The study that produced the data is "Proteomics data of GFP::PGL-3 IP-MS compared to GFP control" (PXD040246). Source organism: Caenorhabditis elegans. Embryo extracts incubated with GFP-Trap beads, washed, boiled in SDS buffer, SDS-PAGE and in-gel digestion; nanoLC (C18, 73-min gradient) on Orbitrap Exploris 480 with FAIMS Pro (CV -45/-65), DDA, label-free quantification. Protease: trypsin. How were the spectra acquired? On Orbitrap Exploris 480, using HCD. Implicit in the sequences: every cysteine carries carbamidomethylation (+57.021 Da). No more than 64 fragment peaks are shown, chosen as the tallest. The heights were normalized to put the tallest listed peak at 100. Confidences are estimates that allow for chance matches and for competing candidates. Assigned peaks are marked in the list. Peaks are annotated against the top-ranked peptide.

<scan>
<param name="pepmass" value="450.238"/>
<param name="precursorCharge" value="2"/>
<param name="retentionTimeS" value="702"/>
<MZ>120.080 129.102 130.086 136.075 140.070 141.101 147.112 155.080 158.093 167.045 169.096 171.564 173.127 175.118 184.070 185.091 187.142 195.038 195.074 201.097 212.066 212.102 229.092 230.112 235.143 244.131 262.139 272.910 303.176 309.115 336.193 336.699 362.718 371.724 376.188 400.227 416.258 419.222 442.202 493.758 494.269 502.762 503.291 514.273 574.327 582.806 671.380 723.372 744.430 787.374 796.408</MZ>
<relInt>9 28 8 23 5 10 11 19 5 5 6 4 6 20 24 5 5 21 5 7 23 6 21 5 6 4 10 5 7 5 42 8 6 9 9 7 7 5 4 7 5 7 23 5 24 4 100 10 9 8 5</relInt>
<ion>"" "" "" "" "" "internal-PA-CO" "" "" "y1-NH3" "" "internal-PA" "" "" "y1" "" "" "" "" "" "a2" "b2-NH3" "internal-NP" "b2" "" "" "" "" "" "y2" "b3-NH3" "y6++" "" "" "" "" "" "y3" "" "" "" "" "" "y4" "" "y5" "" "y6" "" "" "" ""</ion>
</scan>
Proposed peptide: NNPASLQR (0.99)
Modified residues: none; Formula: C36H62N14O13; Monoisotopic mass: 898.4621 Da; Matched intensity: 49%; Source protein: PeriCentriolar MatriX Deficient (pcmd-1, O62071); Residues: 16-23; Protein's organism: Caenorhabditis elegans; Measured neutral mass: 898.461 Da; Residues whose order the peaks leave open: none